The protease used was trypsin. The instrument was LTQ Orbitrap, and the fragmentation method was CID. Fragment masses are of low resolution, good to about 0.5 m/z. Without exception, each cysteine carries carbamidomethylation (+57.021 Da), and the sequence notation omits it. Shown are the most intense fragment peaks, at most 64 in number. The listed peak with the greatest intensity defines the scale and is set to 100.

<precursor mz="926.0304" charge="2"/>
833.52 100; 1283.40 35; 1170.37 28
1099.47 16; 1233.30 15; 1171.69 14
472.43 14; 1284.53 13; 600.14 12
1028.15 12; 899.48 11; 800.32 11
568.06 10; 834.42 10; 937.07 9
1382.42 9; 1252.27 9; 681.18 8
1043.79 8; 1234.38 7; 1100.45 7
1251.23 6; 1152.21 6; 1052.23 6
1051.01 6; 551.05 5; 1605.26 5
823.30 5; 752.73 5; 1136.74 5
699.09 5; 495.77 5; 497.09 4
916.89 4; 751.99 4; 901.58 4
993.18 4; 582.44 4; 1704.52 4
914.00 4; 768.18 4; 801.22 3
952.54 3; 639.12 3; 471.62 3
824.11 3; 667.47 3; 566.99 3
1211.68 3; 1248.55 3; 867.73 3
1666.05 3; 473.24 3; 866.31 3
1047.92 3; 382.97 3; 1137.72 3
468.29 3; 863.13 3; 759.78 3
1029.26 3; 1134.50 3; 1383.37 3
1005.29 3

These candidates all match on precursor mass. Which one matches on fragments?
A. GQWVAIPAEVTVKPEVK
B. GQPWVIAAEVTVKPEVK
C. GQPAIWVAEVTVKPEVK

Answer: B
Matching b and y ions: 16 for A, 20 for B and 15 for C.

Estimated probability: 99%
Fragment annotation: y_5 = 600.14, y_6 = 699.09, y_7 = 800.32, y_8 = 899.48, y_9 = 1028.15, y_10 = 1099.47, y_11 = 1170.37, y_12 = 1283.40, y_13 = 1382.42, y_15^2 = 833.52, b_5 = 568.06, b_7 = 751.99, b_8 = 823.30, b_16 = 1704.52, b_5-NH3 = 551.05, b_11-H2O = 1134.50, b_12-H2O = 1233.30, precursor-H2O^2 = 916.89, y_7 isotope = 801.22, b_8 isotope = 824.11, y_9 isotope = 1029.26, y_10 isotope = 1100.45, y_12 isotope = 1284.53, y_13 isotope = 1383.37